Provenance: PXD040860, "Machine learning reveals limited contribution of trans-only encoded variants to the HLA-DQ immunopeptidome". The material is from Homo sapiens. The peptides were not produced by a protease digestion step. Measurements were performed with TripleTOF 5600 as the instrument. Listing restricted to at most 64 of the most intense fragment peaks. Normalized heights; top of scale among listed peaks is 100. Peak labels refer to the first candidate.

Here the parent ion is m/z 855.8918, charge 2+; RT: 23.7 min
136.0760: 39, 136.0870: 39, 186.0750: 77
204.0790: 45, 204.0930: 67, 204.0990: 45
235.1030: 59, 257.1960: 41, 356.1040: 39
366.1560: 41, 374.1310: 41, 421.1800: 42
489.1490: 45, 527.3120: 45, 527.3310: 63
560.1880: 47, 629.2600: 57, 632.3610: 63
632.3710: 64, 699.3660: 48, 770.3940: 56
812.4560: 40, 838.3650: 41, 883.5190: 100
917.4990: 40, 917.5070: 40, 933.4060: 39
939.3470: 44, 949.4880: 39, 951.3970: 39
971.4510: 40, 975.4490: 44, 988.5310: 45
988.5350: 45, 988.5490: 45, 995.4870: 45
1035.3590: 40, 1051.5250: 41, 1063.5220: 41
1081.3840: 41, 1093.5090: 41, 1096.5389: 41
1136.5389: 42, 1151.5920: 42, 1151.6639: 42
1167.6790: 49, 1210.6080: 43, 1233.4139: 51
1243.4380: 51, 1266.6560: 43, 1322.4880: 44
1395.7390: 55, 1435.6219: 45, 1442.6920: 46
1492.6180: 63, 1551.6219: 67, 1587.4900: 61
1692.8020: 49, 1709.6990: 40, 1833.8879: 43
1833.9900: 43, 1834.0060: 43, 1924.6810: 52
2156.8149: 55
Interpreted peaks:
- y6, 632.3610
- y9, 917.4990
- y10, 988.5310
- y11, 1151.5920
- b5, 560.1880
- b13, 1435.6219
- Y immonium, 136.0760
Match: ADEEDYAGEVKDLGLS
Reliability: probable, 90%
Modifications: none; Molecular formula: C72H111N17O31; Precursor mass error: +3.4 ppm; Bonds covered: 5 of 15; From protein: Protein disulfide-isomerase A4 (PDIA4, P13667); Precursor neutral mass: 1709.769 Da